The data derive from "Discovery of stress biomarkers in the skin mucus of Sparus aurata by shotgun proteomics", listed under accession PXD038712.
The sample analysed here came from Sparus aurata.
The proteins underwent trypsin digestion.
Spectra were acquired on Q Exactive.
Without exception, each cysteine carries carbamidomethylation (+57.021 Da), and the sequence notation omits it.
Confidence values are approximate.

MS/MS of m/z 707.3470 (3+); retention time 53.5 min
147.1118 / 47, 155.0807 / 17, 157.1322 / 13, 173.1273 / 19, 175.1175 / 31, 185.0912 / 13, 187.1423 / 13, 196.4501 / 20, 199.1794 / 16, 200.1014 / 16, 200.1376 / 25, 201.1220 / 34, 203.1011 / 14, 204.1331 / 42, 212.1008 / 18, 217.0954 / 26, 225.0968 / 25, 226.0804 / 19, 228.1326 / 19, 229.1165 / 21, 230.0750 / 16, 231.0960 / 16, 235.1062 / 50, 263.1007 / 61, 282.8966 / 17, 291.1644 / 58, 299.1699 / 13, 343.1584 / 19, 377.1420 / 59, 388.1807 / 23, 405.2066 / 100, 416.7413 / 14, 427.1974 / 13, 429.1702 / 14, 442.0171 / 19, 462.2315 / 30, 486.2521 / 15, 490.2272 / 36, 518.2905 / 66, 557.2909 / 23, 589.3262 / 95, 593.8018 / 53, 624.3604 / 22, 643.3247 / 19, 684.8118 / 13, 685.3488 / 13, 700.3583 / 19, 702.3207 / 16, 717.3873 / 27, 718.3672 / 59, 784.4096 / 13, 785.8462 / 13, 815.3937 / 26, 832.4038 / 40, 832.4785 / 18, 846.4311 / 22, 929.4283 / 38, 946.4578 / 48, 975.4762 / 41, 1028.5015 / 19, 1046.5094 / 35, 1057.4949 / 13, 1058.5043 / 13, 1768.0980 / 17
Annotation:
y1 147.1118
y2 204.1331
y3 291.1644
y4 405.2066
y5 518.2905
y6 589.3262
y7 718.3672
y8 832.4038
y9 946.4578
y13++ 702.3207
b2 263.1007
b3 377.1420
b4 490.2272
b6 717.3873
b7 846.4311
b8 975.4762
b9 1046.5094
y4-NH3 388.1807
y9-NH3 929.4283
b6-NH3 700.3583
b9-H2O 1028.5015
a2 235.1062
a4 462.2315
int AQ 200.1014
int NI-CO 200.1376
int VE-CO 201.1220
int NI 228.1326
int VE 229.1165
int DN 230.0750
int ALN 299.1699
int DNI 343.1584
int NNEA 429.1702
int KVEE 486.2521
Leading candidate: FDNIKVEEAQNNEALNSGK
Posterior probability: 99%
Also possible: none close
Calculated mass: 2119.0182 Da | Error: +0.5 ppm | Cleavages seen: 16 of 18 | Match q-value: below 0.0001 | Protein's organism: Sparus aurata